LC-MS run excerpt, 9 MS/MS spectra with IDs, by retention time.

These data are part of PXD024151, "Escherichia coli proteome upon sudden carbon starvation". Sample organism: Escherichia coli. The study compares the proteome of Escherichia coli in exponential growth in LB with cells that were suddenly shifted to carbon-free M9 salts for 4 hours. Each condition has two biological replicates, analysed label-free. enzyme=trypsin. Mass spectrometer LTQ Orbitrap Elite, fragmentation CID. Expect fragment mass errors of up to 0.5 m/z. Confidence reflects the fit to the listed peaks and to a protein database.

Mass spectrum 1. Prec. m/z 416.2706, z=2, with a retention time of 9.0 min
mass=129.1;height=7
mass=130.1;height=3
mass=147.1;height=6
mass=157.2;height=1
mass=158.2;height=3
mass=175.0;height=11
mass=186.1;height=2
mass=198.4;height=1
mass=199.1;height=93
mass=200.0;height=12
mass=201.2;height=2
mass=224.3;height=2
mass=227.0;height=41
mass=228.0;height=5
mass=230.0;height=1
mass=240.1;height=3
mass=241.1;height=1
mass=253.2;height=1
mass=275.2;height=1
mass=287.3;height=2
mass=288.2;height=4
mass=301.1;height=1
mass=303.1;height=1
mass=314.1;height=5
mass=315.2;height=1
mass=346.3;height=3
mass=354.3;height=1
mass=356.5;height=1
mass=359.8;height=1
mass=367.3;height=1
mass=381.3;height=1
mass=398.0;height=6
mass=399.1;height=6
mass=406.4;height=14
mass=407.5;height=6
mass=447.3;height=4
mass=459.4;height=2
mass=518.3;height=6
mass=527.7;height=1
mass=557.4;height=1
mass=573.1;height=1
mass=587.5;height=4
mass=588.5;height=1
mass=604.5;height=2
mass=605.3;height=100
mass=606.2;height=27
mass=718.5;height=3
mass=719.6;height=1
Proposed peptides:
- IISATAKK 0.99
Monoisotopic mass: 830.5226 Da | Bond coverage: 6 of 7 | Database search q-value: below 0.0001 | Neutral mass: 830.527 Da
Labelled peaks:
ion	m/z
y1	147.1
y3	346.3
y4	447.3
y5	518.3
y6	605.3
y7	718.5
b2	227.0
b3	314.1
y1-18	129.1
a2	199.1
y6 isotope	606.2
y7 isotope	719.6

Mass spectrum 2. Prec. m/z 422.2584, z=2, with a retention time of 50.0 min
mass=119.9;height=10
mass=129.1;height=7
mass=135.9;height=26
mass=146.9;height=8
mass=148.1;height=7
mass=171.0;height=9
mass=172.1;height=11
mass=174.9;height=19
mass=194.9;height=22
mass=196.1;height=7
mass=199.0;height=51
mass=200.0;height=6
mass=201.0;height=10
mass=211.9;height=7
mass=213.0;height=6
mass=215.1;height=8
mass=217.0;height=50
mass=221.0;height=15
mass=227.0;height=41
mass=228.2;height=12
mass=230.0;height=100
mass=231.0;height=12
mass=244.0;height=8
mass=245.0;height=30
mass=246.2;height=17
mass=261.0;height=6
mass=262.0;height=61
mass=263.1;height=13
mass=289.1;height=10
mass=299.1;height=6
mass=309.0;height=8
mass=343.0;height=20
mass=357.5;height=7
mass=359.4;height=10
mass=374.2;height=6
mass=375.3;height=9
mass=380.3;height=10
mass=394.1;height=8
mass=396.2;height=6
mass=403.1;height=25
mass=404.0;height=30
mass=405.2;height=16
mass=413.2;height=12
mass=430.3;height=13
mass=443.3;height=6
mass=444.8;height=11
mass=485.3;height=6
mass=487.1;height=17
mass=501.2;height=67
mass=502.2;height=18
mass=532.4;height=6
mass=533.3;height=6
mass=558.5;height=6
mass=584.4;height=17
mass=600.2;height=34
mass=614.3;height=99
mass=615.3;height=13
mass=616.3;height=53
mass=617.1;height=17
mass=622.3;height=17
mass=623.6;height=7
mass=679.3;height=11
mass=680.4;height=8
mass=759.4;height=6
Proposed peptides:
- TQLAALAR 0.99
Monoisotopic mass: 842.4974 Da | Bond coverage: 5 of 7 | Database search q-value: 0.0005 | Neutral mass: 842.502 Da
Labelled peaks:
ion	m/z
y1	174.9
y4	430.3
y5	501.2
y6	614.3
b2	230.0
b3	343.0
b5	485.3
b2-18	211.9
b4-18	396.2
prec-18^2+	413.2
y5 isotope	502.2
y6 isotope	615.3

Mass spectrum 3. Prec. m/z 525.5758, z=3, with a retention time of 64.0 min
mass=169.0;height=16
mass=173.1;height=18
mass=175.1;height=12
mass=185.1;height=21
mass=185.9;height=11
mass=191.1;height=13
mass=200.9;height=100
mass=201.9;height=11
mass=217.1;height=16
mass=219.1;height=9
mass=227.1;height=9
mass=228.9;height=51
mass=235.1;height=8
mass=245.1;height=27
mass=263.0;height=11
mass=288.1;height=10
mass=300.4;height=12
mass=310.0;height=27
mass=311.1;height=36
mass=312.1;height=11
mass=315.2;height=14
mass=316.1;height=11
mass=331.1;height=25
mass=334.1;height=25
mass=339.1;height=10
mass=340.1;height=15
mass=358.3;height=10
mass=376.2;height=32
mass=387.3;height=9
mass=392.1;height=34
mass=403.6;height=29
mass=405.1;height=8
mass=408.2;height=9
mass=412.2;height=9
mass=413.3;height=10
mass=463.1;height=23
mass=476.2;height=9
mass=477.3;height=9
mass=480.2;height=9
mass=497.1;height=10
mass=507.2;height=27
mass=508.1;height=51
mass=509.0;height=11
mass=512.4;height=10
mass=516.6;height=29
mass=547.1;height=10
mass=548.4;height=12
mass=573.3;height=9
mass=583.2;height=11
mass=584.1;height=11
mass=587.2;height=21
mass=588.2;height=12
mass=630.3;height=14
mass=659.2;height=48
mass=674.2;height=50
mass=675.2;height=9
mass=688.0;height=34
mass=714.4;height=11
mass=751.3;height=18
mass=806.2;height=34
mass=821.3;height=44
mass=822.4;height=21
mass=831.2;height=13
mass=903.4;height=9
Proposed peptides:
- AEDM(+15.99)AAANAMASHLR 0.98
Monoisotopic mass: 1573.6977 Da | Bond coverage: 6 of 14 | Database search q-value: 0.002 | Neutral mass: 1573.706 Da
Labelled peaks:
ion	m/z
y1	175.1
y5	583.2
y6	714.4
y12^2+	630.3
y13^2+	688.0
b2	200.9
b4	463.1
y3-17	408.2
b6-18	587.2
a2	173.1
y2 or a3	288.1
y4 or y10-18^2+	512.4

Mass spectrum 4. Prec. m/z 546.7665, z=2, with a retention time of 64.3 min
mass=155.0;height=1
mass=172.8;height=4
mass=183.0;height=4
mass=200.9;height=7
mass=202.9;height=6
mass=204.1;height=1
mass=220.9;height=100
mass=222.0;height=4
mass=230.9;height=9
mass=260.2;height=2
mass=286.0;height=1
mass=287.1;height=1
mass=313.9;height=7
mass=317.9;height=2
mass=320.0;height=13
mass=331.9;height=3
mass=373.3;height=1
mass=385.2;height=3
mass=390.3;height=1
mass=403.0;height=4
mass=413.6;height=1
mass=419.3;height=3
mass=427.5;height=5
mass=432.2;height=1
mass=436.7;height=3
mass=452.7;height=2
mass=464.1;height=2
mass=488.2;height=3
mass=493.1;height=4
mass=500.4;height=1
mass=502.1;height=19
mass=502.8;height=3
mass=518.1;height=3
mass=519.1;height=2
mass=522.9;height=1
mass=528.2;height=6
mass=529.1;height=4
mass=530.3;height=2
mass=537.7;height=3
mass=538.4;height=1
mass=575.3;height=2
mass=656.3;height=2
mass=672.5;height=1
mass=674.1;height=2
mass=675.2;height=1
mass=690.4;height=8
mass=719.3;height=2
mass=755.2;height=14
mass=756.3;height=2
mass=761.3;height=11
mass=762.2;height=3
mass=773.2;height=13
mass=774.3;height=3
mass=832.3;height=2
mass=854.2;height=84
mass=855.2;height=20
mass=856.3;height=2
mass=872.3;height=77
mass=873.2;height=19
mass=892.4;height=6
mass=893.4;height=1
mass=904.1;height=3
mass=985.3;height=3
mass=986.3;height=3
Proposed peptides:
- EAMADRVVMA 0.99
Monoisotopic mass: 1091.5104 Da | Bond coverage: 8 of 9 | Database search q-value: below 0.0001 | Neutral mass: 1091.518 Da
Labelled peaks:
ion	m/z
y2	220.9
y3	320.0
y5	575.3
y7	761.3
y8	892.4
b2	200.9
b3	331.9
b4	403.0
b5	518.1
b6	674.1
b7	773.2
b8	872.3
b9^2+	502.1
y2-18	202.9
b2-18	183.0
b3-18	313.9
b4-18	385.2
b6-18	656.3
b7-18	755.2
b8-18	854.2
b9-18	985.3
b9-17	986.3
prec-18^2+	537.7
b6 isotope	675.2
y7 isotope	762.2
b7 isotope	774.3
b8-18 isotope	855.2
b8 isotope	873.2
y8 isotope	893.4

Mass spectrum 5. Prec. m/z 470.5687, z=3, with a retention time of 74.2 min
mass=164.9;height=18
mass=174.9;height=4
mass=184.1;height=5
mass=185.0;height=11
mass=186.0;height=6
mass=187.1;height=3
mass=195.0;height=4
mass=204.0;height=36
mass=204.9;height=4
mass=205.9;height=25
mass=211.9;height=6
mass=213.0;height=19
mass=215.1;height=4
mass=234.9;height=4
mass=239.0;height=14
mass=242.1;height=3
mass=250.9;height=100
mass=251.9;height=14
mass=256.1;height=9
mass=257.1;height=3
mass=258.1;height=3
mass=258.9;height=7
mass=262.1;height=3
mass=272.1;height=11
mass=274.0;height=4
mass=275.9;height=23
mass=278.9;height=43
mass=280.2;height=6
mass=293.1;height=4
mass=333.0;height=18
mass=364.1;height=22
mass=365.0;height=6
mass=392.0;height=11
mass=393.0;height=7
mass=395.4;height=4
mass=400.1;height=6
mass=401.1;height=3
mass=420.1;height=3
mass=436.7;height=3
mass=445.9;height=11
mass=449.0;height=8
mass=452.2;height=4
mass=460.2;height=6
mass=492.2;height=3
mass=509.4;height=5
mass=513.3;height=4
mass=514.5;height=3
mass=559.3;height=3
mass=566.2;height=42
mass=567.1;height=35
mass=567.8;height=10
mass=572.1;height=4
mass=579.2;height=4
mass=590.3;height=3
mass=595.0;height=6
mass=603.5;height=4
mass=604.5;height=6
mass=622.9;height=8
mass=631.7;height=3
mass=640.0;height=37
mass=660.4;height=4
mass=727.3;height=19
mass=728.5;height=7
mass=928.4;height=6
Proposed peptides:
- MFNSDNLRLDGK 0.90
Monoisotopic mass: 1408.6769 Da | Bond coverage: 4 of 11 | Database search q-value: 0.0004 | Neutral mass: 1408.684 Da
Labelled peaks:
ion	m/z
y2	204.0
y10^2+	566.2
y11^2+	640.0
b2	278.9
b5	595.0
a2	250.9

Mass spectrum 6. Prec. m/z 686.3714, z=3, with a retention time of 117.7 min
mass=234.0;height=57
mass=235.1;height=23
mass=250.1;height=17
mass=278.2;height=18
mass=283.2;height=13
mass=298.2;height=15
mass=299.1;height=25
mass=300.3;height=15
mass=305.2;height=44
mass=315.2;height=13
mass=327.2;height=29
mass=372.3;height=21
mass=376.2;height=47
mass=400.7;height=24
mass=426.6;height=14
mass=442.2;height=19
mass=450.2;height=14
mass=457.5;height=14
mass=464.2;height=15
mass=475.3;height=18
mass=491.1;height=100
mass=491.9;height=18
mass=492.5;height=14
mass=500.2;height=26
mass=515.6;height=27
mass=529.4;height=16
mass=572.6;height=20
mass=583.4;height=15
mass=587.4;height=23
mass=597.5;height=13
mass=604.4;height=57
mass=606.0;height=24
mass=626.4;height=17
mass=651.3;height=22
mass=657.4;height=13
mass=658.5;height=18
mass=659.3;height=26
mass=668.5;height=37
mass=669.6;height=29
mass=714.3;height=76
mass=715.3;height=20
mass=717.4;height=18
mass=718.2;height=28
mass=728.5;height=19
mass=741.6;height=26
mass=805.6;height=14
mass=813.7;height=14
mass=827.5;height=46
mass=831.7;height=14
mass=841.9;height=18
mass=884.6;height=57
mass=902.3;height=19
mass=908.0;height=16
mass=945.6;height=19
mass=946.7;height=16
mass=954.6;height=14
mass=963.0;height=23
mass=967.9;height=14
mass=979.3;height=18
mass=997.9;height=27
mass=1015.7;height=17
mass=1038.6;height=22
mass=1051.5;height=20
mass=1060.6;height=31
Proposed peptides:
- NSKADVVLGLDNNLLDAASK 0.99
Monoisotopic mass: 2056.0800 Da | Bond coverage: 12 of 19 | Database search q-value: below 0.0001 | Neutral mass: 2056.092 Da
Labelled peaks:
ion	m/z
y2	234.0
y3	305.2
y4	376.2
y5	491.1
y6	604.4
y7	717.4
y8	831.7
y9	945.6
y10	1060.6
b7	714.3
b8	827.5
b9	884.6
b7 isotope	715.3

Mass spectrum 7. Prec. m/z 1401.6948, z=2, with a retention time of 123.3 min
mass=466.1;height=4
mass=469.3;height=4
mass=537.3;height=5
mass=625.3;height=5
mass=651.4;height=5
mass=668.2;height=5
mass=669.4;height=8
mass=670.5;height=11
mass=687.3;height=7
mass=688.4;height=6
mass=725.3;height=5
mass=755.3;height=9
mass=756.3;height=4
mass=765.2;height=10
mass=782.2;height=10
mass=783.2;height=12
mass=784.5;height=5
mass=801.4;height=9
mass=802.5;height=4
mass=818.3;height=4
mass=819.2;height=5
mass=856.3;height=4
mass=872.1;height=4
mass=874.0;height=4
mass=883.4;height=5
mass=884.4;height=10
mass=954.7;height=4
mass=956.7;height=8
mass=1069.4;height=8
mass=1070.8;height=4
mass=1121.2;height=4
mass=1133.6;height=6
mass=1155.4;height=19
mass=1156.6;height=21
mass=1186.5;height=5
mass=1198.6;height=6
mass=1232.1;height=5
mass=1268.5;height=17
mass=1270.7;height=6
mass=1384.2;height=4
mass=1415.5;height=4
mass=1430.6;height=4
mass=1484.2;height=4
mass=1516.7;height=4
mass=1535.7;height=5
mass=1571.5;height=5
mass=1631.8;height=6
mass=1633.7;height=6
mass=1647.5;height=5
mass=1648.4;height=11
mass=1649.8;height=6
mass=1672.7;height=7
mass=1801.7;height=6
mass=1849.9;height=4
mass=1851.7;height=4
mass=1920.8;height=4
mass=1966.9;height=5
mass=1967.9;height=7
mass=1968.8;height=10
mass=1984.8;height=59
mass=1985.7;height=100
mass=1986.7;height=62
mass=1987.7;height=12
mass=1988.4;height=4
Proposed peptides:
- NSTLSALMPSETSSQISNATNGIEPPR 0.90
Monoisotopic mass: 2801.3502 Da | Bond coverage: 7 of 26 | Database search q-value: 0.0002 | Neutral mass: 2801.375 Da
Labelled peaks:
ion	m/z
y6	668.2
y7	782.2
y8	883.4
y11	1155.4
y12	1268.5
y19	1984.8
b7	687.3
b8	818.3
b16	1647.5
y7-17	765.2
y19-18	1966.9
y19-17	1967.9
b7-18	669.4
b7-17	670.5
b8-17	801.4
b15-18	1516.7
b8-17 isotope	802.5

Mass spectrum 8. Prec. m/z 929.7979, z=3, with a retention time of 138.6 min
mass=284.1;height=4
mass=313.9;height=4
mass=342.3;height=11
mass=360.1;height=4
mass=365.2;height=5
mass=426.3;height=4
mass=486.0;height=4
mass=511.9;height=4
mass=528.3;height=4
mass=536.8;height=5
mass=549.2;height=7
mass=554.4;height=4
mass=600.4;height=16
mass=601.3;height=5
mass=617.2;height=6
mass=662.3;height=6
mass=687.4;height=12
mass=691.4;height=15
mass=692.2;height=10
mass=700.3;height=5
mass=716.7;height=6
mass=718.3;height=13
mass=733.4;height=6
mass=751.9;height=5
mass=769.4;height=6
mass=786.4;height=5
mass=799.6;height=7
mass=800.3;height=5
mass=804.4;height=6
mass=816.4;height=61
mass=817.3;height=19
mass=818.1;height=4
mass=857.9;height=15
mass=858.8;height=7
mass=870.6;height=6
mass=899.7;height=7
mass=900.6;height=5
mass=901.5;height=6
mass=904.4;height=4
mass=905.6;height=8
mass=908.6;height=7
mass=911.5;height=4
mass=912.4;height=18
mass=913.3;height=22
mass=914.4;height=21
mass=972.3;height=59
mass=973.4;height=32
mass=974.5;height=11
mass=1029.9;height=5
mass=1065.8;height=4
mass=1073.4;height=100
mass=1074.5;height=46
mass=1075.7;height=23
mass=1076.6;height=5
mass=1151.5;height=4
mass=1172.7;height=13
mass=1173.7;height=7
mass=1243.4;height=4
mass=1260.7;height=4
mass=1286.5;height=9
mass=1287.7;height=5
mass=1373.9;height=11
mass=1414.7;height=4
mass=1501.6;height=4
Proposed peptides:
- VLSDNEKLMDDLGANVTPAIYYMSK 0.99
Monoisotopic mass: 2786.3507 Da | Bond coverage: 11 of 24 | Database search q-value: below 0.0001 | Neutral mass: 2786.372 Da
Labelled peaks:
ion	m/z
y3	365.2
y4	528.3
y5	691.4
y6	804.4
y8	972.3
y9	1073.4
y10	1172.7
y11	1286.5
y13	1414.7
y19^2+	1065.8
b11	1260.7
b12^2+	687.4
b14	1501.6
b16^2+	857.9
b17^2+	908.6
b7-17	769.4
y8 isotope	973.4
y9 isotope	1074.5
y10 isotope	1173.7

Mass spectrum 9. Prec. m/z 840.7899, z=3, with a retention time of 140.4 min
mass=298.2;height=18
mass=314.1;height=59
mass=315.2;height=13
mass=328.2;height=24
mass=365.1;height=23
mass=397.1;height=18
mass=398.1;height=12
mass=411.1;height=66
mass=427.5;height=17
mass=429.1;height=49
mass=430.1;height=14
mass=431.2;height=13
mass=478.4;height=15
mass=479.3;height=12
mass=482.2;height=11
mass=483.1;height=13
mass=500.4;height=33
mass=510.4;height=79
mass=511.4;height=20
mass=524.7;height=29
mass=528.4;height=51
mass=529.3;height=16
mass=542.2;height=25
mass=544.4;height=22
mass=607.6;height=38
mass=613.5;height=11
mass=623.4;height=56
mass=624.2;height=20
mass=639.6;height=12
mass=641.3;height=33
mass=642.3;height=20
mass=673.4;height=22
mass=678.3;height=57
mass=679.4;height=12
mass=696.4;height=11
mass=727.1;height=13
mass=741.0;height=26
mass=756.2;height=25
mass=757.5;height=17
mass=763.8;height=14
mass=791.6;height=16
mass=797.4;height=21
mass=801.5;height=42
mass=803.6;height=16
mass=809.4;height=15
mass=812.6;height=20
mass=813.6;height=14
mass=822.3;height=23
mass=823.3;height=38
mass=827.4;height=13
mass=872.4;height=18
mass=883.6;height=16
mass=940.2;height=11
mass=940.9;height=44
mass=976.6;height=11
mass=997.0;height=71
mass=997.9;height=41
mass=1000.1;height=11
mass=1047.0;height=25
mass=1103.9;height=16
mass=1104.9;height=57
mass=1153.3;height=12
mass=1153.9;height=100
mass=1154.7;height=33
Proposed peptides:
- TIVDVLDATTTLYNAKQELANAR 0.99
Monoisotopic mass: 2519.3231 Da | Bond coverage: 10 of 22 | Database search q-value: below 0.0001 | Neutral mass: 2519.348 Da
Labelled peaks:
ion	m/z
y6	673.4
y7	801.5
y14^2+	797.4
y17^2+	940.9
y18^2+	997.0
y19^2+	1047.0
y20^2+	1103.9
y21^2+	1153.9
b3	314.1
b4	429.1
b6	641.3
b7	756.2
b8	827.4
b4-18	411.1
b4 isotope	430.1